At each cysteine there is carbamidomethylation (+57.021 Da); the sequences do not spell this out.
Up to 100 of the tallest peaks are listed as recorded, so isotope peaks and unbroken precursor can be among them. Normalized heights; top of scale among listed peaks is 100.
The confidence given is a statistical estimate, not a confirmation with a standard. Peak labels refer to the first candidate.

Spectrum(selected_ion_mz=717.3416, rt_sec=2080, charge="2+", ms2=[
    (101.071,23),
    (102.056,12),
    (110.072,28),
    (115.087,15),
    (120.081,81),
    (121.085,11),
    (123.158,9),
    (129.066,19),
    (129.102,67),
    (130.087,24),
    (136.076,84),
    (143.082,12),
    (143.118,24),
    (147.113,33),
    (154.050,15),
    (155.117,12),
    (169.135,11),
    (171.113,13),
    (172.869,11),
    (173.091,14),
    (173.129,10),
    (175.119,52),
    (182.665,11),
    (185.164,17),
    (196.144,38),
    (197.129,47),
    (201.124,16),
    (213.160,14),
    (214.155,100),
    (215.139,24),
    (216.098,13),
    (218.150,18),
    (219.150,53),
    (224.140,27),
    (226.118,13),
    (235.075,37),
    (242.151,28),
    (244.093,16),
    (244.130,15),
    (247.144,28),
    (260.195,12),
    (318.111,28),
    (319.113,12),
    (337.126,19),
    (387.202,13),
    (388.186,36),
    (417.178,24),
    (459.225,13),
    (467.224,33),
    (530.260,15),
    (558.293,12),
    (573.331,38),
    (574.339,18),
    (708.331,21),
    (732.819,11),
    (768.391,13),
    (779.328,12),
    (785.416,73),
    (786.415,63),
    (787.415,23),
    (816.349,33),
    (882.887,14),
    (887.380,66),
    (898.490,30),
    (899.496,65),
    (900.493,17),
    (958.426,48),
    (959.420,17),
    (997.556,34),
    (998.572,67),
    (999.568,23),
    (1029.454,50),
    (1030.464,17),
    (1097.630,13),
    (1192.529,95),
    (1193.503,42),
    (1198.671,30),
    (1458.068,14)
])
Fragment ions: y1 +R (175.119), y3 +YE (467.224), y6 +FSD (816.349), y7 +A (887.380), y8 +A (958.426), y9 +A (1029.454), y10 +Y (1192.529), b2 +QI (242.151), b2-H2O (224.140), b3-H2O (387.202), b3-NH3 (388.186), b4-NH3 (459.225), b5-NH3 (530.260), a1 (101.071), a2 (214.155), p-H2O++ (708.331), immonium E (102.056), immonium F (120.081), immonium Y (136.076), immonium F M+1 (121.085), y9 M+1 (1030.464)
Candidates: {"QIYAAAFSDYER": "99%"}
Mods: none | Molecular formula: C65H92N16O21 | Calculated monoisotopic mass: 1432.6623 Da | Precursor error: +4.4 ppm | Intensity explained: 38% | Protein match: Enoyl-CoA hydratase/isomerase family protein (ANACAC_03474, B0MIL9) | Residues: 216-227 | Organism: Anaerostipes caccae | Neutral mass: 1432.669 Da | Residues whose order the peaks leave open: Q1-I2, F7-D9, Y10-E11

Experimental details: Species in the dataset: Anaerostipes caccae and Pseudoramibacter alactolyticus. Conditions of this sample: material: cells; time: mid-exponential phase. The digestion used trypsin. Which instrument and fragmentation? Q Exactive and HCD.